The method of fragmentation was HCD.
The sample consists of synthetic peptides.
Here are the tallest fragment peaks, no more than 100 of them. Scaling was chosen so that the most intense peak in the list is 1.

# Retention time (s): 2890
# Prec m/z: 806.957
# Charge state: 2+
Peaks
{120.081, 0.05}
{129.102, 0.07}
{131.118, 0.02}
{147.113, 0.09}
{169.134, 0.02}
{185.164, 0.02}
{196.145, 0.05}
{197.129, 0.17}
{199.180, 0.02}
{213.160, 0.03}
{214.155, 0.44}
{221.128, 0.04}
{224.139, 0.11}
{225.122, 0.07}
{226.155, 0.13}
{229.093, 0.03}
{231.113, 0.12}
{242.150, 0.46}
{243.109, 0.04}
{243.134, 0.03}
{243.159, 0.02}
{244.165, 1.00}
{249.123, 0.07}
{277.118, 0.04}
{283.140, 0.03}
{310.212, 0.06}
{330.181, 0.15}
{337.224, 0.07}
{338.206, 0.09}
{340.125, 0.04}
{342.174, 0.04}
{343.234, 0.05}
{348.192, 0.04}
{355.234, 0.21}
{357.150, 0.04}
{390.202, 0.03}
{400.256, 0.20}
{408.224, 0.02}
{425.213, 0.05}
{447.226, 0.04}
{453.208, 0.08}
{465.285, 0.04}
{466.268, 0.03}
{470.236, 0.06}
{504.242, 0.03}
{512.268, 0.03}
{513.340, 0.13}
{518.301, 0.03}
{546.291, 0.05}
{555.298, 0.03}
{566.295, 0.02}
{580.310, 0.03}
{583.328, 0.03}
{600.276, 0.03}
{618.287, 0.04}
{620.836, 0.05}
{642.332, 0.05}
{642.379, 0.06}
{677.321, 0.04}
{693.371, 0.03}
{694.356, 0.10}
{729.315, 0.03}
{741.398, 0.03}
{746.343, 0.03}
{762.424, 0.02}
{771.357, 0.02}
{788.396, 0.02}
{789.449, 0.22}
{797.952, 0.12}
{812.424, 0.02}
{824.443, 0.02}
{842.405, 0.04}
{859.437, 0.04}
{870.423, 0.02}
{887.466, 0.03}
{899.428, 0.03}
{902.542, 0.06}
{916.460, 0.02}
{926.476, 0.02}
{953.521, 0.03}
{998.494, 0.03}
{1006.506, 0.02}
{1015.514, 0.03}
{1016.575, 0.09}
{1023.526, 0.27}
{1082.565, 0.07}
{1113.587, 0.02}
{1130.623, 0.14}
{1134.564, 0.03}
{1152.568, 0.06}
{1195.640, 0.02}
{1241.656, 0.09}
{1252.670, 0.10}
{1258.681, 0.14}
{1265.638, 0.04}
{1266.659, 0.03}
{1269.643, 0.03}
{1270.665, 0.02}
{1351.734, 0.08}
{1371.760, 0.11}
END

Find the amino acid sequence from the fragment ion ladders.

For the precursor at m/z 806.957 in charge state 2+, the neutral mass is 1611.899 Da.

y series (read from the C-terminus; start 19.018, water plus a proton):
y1 147.113: +128.095 = K
y2 244.165: +97.052 = P
y3 343.234: +99.069 = V
y4 400.256: +57.022 = G
y5 513.340: +113.084 = L/I
y6 642.379: +129.039 = E
y7 789.449: +147.070 = F
y8 902.542: +113.093 = L/I
y9 1016.575: +114.033 = N
y10 1130.623: +114.048 = N
y11 1258.681: +128.058 = Q
y12 1371.760: +113.079 = L/I
MH+ - last y ion: 241.15 = a gap consistent with L/I + Q

Starting from a proton (1.007), the b series reads from the N-terminus:
b2 242.150: +241.143 = a gap consistent with L/I + Q
b3 355.234: +113.084 = L/I

So far the sequence reads {241.143}LQNNLFELGVPK, with masses in place of the unread parts. L is written for L/I.

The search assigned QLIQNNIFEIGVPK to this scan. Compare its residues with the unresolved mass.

Gap 241.143 -> QL (241.143)
Peptide mass: 1611.898 Da (calculated).

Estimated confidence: very strong
Peak identities: 120.081 immonium F; 129.102 y1-H2O; 147.113 y1; 169.134 VP-CO internal; 197.129 VP internal; 214.155 a2; 224.139 b2-H2O; 225.122 b2-NH3; 226.155 y2-H2O; 229.093 NN internal; 242.150 b2; 243.109 QN internal; 243.134 EI internal; 244.165 y2; 249.123 FE-CO internal; 277.118 FE internal; 337.224 b3-H2O; 338.206 b3-NH3; 342.174 NNI internal; 343.234 y3; 355.234 b3; 357.150 QNN internal; 390.202 IFE internal; 400.256 y4; 447.226 FEIG internal; 465.285 b4-H2O; 466.268 b4-NH3; 470.236 IQNN internal; 504.242 NIFE internal; 513.340 y5; 580.310 b5-NH3; 620.836 y11-H2O^2; 642.379 y6; 693.371 b6-H2O; 694.356 b6-NH3; 789.449 y7; 797.952 prec-H2O^2; 902.542 y8; 953.521 b8-H2O; 1016.575 y9; 1082.565 b9-H2O; 1113.587 y10-NH3; 1130.623 y10; 1195.640 b10-H2O; 1241.656 y11-NH3; 1252.670 b11-H2O; 1258.681 y11; 1351.734 b12-H2O; 1371.760 y12